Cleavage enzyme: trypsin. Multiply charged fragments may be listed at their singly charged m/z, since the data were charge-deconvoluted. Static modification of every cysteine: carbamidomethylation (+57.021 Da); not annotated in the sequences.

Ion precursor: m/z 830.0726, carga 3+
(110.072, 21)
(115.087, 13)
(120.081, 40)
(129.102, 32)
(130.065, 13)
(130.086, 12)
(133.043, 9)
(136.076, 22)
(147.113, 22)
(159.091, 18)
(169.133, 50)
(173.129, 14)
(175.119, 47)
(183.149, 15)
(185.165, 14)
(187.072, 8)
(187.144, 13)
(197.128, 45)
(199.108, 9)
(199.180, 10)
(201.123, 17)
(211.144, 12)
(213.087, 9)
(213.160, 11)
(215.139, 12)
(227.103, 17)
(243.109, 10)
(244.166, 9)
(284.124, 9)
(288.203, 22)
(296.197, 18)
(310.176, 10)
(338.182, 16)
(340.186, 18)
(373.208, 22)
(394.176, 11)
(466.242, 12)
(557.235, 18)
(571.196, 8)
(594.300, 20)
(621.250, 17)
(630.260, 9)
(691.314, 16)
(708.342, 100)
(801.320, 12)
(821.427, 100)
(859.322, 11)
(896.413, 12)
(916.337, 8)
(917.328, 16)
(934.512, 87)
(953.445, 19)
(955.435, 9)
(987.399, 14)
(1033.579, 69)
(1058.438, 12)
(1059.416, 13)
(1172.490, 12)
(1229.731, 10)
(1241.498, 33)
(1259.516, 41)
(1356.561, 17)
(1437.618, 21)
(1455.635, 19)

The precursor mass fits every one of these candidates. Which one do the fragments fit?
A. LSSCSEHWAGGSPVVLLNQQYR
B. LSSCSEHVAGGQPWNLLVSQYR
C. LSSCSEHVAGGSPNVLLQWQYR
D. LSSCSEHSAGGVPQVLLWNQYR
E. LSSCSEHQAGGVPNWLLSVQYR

A - LSSCSEHWAGGSPVVLLNQQYR. b and y ions with a match: 16 for A, 5 for B, 6 for C, 6 for D and 5 for E.

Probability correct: 0.99
Explained peaks: {"175.119": "y1 +R", "338.182": "y2 +Y", "466.242": "y3 +Q", "594.300": "y4 +Q", "708.342": "y5 +N", "821.427": "y6 +L", "934.512": "y7 +L", "1033.579": "y8 +V", "201.123": "b2 +LS", "801.320": "b7", "987.399": "b8 +W", "1058.438": "b9 +A", "1259.516": "b12 +GGS", "630.260": "b12^2", "1356.561": "b13 +P", "1455.635": "b14 +V", "691.314": "y5-NH3", "1241.498": "b12-H2O", "621.250": "b12-H2O^2", "1437.618": "b14-H2O", "173.129": "a2", "169.133": "int. PV-CO", "185.165": "int. VL-CO", "197.128": "int. PV", "213.160": "int. VL", "243.109": "int. NQ", "296.197": "int. PVV", "110.072": "Imm-H", "133.043": "Imm-C(cam)", "136.076": "Imm-Y", "159.091": "Imm-W"}